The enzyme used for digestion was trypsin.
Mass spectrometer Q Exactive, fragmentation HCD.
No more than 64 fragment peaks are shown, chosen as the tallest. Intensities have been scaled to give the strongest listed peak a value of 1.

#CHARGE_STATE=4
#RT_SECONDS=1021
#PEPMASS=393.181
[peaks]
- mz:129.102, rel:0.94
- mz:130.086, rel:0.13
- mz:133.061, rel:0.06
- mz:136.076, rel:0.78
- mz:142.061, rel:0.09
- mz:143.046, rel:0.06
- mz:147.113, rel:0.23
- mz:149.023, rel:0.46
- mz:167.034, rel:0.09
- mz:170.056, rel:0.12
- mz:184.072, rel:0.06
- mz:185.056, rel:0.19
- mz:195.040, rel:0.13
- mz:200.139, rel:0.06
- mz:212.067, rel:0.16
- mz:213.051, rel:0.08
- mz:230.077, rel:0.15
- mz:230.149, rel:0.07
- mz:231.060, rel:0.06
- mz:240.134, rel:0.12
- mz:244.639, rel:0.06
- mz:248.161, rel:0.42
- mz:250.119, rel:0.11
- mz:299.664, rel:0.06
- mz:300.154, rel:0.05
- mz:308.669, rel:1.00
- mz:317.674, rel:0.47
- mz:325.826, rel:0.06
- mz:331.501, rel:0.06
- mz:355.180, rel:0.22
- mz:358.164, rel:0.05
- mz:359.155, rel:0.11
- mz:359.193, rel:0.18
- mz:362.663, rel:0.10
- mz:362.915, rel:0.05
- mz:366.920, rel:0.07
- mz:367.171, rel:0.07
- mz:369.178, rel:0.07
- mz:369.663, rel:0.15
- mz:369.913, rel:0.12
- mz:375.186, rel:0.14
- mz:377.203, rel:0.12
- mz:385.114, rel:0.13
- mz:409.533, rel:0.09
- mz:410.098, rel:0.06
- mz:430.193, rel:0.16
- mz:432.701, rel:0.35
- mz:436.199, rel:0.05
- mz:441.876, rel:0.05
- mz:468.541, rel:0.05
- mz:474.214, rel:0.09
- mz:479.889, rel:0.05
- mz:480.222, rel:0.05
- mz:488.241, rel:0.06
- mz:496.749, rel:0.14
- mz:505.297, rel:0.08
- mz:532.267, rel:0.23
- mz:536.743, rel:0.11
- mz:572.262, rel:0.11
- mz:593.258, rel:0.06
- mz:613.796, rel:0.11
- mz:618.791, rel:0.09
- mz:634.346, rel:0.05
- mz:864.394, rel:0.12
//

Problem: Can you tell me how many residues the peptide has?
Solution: Residue count: 13.

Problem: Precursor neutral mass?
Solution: With 1.00728 as the proton mass, (m/z − 1.00728) × 4 = 1568.695 Da.

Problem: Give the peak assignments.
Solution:
129.10,y1-H2O
130.09,y1-NH3
136.08,immonium Y
147.11,y1
200.14,int(AK)
212.07,b2-H2O
213.05,b2-NH3
230.08,b2
230.15,y2-H2O
231.06,int(DD)
244.64,y4-NH3 2+
248.16,y2
308.67,y5-H2O 2+
317.67,y5 2+
331.50,y8 3+
355.18,y9 3+
359.16,int(KDD)
359.19,y3-H2O
375.19,y6 2+
377.20,y3
409.53,y10 3+
430.19,int(AKDD)
432.70,y7 2+
496.75,y8 2+
505.30,y4
532.27,y9 2+
613.80,y10 2+
634.35,y5
864.39,y7

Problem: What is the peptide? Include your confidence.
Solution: DNNYAKDDEKETK (prob. 0.99)

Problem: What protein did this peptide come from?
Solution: DEK domain-containing chromatin-associated protein 3 (DEK3, Q9SUA1), residues 134 to 146; number of other genes with the same peptide: 4.

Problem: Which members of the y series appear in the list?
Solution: y1, y2, y3, y4, y5, y6, y7, y8, y9 and y10.